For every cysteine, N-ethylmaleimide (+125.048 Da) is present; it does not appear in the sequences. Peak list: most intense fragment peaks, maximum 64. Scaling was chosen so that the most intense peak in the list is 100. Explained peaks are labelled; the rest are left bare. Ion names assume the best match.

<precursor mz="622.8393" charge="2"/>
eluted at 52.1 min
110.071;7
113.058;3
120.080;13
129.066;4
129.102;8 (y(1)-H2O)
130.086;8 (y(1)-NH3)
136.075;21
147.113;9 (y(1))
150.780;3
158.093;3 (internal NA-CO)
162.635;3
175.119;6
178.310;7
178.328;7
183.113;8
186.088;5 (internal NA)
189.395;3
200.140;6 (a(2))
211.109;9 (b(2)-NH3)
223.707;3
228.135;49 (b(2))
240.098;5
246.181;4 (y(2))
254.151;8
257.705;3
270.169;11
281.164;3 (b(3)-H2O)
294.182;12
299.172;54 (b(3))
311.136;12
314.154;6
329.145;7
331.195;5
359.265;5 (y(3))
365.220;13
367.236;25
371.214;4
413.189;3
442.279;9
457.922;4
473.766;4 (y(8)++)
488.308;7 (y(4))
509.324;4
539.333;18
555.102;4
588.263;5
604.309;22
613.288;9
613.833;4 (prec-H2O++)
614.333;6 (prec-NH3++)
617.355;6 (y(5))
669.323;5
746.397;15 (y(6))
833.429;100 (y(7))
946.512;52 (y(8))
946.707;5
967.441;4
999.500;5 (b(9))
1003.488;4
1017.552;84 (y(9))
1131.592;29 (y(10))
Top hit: INALSEEELVK
Est. probability: 99%
Not ruled out: -
Modifications: none | Calculated mass: 1243.6660 Da | Precursor mass error: -1.6 ppm | Intensity explained: 62% | Observed mass: 1243.664 Da | Specificity: one end was not made by the enzyme | Order not fixed by the main ion series: none

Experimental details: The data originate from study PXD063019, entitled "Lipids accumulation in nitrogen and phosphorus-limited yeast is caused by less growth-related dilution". The study's record names Yarrowia lipolytica and Rhodotorula toruloides. Recorded for this sample: strain: IFO0880; material: cells; method: label-free data-dependent acquisition, Orbitrap Fusion Lumos. Protein digestion was performed with trypsin. The fragmentation method was HCD.